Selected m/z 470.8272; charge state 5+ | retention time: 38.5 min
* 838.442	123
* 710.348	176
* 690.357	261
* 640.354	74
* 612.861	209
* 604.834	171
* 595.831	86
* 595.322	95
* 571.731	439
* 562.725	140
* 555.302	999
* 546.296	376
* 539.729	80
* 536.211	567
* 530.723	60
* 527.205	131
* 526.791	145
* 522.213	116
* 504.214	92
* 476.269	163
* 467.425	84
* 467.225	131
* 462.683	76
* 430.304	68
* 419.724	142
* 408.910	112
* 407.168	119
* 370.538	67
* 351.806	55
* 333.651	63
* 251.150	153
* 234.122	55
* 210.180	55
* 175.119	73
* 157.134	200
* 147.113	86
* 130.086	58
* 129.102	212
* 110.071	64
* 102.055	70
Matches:
1. ERHNEM[Oxidation]EEAVGTIKDKYER: 0.99
Modifications: oxidation on M6; Molecular formula: C97H156N30O36S; Calculated monoisotopic mass: 2349.1019 Da; Precursor mass error: -1.0 ppm; Explained intensity: 71%; Cleavages seen: 12 of 18; Precursor neutral mass: 2349.100 Da; Residues the ladder does not order: E1-E5, Y17-E18
Peaks accounted for: 102.055 -> a1 | 110.071 -> immonium H | 175.119 -> y1 | 333.651 -> b5^2 | 370.538 -> y9^3 | 407.168 -> b6^2 | 419.724 -> y6^2 | 462.683 -> b7-18^2 | 467.225 -> y3 | 467.425 -> precursor-17^5 | 476.269 -> y7^2 | 526.791 -> y8^2 | 527.205 -> b8-18^2 | 536.211 -> b8^2 | 546.296 -> y9-18^2 | 555.302 -> y9^2 | 562.725 -> b9-18^2 | 571.731 -> b9^2 | 595.322 -> y4 | 595.831 -> y10-18^2 | 604.834 -> y10^2 | 640.354 -> y11^2 | 710.348 -> y5 | 838.442 -> y6

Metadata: Organism(s): Homo sapiens. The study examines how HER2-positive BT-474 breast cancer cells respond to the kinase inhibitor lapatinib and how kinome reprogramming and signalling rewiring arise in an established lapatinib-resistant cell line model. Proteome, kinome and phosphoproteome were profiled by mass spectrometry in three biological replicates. Proteolysis: trypsin. The experiment used HCD for fragmentation.